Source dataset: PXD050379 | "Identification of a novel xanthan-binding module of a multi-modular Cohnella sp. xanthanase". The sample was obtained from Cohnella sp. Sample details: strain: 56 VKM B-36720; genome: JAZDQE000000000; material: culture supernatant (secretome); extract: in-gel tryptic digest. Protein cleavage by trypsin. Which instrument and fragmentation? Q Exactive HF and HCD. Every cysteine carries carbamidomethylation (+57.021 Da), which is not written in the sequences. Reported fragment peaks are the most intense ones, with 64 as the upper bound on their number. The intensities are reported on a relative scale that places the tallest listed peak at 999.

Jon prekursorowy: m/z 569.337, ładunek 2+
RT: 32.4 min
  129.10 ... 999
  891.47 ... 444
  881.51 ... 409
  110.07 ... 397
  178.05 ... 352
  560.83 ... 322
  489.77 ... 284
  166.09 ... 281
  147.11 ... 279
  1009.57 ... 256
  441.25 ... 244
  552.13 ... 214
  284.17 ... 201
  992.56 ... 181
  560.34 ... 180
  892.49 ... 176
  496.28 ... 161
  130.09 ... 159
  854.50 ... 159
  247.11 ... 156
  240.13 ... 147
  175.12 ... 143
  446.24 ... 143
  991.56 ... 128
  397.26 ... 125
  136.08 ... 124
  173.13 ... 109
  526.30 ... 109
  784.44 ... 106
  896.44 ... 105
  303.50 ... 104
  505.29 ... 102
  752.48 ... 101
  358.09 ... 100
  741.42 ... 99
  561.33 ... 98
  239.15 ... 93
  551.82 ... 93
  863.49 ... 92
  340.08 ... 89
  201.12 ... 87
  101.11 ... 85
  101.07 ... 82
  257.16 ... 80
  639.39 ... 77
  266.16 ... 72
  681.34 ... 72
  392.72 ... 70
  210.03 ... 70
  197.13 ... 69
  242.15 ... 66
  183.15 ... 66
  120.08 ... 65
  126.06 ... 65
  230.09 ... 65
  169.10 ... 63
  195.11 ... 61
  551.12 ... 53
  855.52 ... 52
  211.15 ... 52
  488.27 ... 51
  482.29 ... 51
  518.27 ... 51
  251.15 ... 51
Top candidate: KQELIELHK - confident, 99%
PTMs: none | Formula: C51H88N14O15 | Calculated mass: 1136.6554 Da | Backbone bonds with an ion: 8 of 8 | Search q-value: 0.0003 | Protein: Small ribosomal subunit protein uS15 (rpsO, A0ABT6TJP5) | Neutral mass: 1136.659 Da | Stretches of unproven order: none
Explained peaks: 101.07 = immonium Q | 101.11 = a1 | 110.07 = immonium H | 129.10 = y1-H2O | 130.09 = y1-NH3 | 147.11 = y1 | 239.15 = b2-H2O | 240.13 = b2-NH3 | 251.15 = int LH | 257.16 = b2 | 266.16 = y2-H2O | 284.17 = y2 | 397.26 = y3 | 496.28 = b8^2 | 505.29 = y8^2 | 526.30 = y4 | 560.34 = p-H2O^2 | 560.83 = p-NH3^2 | 639.39 = y5 | 741.42 = b6 | 752.48 = y6 | 854.50 = b7 | 863.49 = y7-H2O | 881.51 = y7 | 991.56 = b8 | 992.56 = y8-NH3 | 1009.57 = y8